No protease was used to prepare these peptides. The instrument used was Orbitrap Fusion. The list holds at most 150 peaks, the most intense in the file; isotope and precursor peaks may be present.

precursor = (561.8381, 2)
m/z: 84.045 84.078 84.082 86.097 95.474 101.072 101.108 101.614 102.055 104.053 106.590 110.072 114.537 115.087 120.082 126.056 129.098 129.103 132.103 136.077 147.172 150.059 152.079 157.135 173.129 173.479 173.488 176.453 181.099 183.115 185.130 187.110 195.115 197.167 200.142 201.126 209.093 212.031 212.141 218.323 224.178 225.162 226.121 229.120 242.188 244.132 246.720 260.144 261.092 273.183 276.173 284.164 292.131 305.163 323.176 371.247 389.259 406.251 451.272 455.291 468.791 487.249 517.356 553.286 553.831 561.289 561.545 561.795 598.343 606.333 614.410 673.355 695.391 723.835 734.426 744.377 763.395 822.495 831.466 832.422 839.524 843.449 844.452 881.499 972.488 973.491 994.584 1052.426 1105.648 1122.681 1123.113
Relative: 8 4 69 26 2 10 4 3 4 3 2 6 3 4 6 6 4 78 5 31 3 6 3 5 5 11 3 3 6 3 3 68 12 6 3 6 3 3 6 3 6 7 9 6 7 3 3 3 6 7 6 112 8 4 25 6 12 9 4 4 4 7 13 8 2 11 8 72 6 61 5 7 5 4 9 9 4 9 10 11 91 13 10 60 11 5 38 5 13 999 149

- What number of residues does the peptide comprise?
  A total of 10 residues.

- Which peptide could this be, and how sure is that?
  KLFKPPQPPA - 0.99

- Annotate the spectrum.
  [(84.045, "Q-NH3 immonium"), (84.082, "K-NH3 immonium"), (86.097, "L/I immonium"), (101.072, "Q immonium"), (101.108, "a1"), (120.082, "F immonium"), (187.110, "y2"), (224.178, "b2-H2O"), (225.162, "b2-NH3"), (242.188, "b2"), (284.164, "y3"), (323.176, "int PPQ"), (371.247, "b3-H2O"), (389.259, "b3"), (451.272, "int KPPQ"), (468.791, "b8²⁺"), (517.356, "b4"), (606.333, "y6"), (614.410, "b5"), (734.426, "y7"), (822.495, "b7-NH3"), (839.524, "b7"), (881.499, "y8"), (994.584, "y9"), (1122.681, "precursor")]

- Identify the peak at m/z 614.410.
  The ion observed at m/z 614.410 is b5. It represents the first 5 residues (KLFKP), charge 1+.

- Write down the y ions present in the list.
  y2, y3, y6, y7, y8 and y9.

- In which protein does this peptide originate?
  Eukaryotic translation initiation factor 3 subunit H (EIF3H, O15372), residues 303 to 312.

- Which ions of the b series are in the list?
  b2, b3, b4, b5, b7 and b8.